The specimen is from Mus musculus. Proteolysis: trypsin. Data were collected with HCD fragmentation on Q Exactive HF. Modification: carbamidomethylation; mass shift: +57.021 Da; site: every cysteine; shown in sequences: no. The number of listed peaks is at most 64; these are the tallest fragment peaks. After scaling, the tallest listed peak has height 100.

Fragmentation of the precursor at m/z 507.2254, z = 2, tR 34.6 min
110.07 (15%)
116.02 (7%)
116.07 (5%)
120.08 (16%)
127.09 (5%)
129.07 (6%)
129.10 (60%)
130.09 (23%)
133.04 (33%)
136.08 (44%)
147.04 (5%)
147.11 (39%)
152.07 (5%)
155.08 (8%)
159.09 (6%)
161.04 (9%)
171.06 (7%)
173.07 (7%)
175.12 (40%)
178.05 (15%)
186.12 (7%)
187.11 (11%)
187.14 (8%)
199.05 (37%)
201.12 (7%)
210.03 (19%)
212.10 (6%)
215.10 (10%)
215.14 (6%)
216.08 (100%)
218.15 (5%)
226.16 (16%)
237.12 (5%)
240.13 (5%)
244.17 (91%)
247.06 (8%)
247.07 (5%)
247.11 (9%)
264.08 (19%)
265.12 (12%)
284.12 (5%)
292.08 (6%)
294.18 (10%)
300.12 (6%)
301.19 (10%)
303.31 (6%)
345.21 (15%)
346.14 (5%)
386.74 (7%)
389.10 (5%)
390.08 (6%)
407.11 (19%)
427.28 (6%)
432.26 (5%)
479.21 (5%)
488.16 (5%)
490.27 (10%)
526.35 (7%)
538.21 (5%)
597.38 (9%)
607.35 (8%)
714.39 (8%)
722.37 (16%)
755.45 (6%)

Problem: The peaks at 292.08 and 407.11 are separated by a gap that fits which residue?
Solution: The difference is 115.03, which corresponds to aspartate (D), residue mass 115.03.

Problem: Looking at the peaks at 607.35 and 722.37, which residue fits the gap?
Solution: The spacing of 115.02 matches aspartate (D), whose residue mass is 115.03.

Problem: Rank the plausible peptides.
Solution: CMDVYTPK
Posterior probability: 99%

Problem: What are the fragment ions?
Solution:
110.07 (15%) n/a
116.02 (7%) n/a
116.07 (5%) n/a
120.08 (16%) n/a
127.09 (5%) n/a
129.07 (6%) n/a
129.10 (60%) y1-18
130.09 (23%) y1-17
133.04 (33%) a1
136.08 (44%) imm. Y
147.04 (5%) n/a
147.11 (39%) y1
152.07 (5%) n/a
155.08 (8%) n/a
159.09 (6%) n/a
161.04 (9%) n/a
171.06 (7%) n/a
173.07 (7%) n/a
175.12 (40%) n/a
178.05 (15%) n/a
186.12 (7%) n/a
187.11 (11%) n/a
187.14 (8%) n/a
199.05 (37%) n/a
201.12 (7%) n/a
210.03 (19%) n/a
212.10 (6%) n/a
215.10 (10%) n/a
215.14 (6%) n/a
216.08 (100%) n/a
218.15 (5%) n/a
226.16 (16%) y2-18
237.12 (5%) n/a
240.13 (5%) n/a
244.17 (91%) y2
247.06 (8%) n/a
247.07 (5%) n/a
247.11 (9%) n/a
264.08 (19%) a2
265.12 (12%) n/a
284.12 (5%) n/a
292.08 (6%) b2
294.18 (10%) n/a
300.12 (6%) n/a
301.19 (10%) n/a
303.31 (6%) n/a
345.21 (15%) y3
346.14 (5%) MDV internal
386.74 (7%) n/a
389.10 (5%) b3-18
390.08 (6%) n/a
407.11 (19%) b3
427.28 (6%) n/a
432.26 (5%) n/a
479.21 (5%) DVYT internal
488.16 (5%) b4-18
490.27 (10%) y4-18
526.35 (7%) n/a
538.21 (5%) n/a
597.38 (9%) n/a
607.35 (8%) y5
714.39 (8%) n/a
722.37 (16%) y6
755.45 (6%) n/a

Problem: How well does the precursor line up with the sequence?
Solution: +0.5 ppm, based on a calculated m/z of 507.2252.

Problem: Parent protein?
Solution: Casein kinase II subunit beta (Csnk2b, P67871), residues 140 to 147; it is shared, with other genes numbering 1.

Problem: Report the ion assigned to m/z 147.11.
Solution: The ion y1 accounts for m/z 147.11: the last residue (K), charge 1+.